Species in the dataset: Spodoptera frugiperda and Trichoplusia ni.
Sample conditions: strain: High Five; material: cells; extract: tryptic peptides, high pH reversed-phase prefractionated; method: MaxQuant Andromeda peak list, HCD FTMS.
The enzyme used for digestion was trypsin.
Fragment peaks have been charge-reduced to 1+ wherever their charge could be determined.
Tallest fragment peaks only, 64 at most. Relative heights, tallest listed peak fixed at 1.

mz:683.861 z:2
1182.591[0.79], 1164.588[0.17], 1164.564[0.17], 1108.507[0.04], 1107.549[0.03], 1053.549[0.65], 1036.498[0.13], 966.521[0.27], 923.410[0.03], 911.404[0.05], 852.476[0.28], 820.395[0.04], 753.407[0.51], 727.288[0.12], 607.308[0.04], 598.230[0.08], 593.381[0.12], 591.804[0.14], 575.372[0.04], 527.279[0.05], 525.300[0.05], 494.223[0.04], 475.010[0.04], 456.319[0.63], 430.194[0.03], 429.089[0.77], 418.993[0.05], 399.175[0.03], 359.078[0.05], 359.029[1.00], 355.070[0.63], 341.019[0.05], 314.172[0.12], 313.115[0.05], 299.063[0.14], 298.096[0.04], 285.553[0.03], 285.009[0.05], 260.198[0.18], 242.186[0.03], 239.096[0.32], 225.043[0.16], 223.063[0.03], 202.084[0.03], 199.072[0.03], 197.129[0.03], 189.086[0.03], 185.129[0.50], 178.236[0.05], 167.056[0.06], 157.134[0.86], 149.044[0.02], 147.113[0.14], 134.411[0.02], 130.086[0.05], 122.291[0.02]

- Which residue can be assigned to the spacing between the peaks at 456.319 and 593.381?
  They sit 137.062 apart, and that matches histidine (H) (residue mass 137.059).

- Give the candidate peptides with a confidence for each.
  AIESNVC(cam)HPVLK
Probability correct: 0.99

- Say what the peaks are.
  130.086 = y1-NH3, 147.113 = y1, 157.134 = a2, 185.129 = b2, 197.129 = PV internal, 202.084 = SN internal, 242.186 = y2-H2O, 260.198 = y2, 298.096 = C(cam)H internal, 314.172 = b3, 430.194 = ESNV internal, 456.319 = y4, 527.279 = y9^2, 591.804 = y10^2, 593.381 = y5, 753.407 = y6, 852.476 = y7, 911.404 = b8, 966.521 = y8, 1053.549 = y9, 1164.588 = y10-H2O, 1182.591 = y10

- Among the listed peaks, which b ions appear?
  b2, b3 and b8.

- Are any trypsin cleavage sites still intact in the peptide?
  The peptide contains none.

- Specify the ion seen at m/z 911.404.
  The ion b8 accounts for m/z 911.404: the first 8 residues (AIESNVCH), charge 1+.

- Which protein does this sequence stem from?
  Mitochondrial genome maintenance exonuclease 1 (LOC113495825, A0A7E5VQP7, Trichoplusia ni), residues 273 to 284 (other genes whose proteins hold it: 1).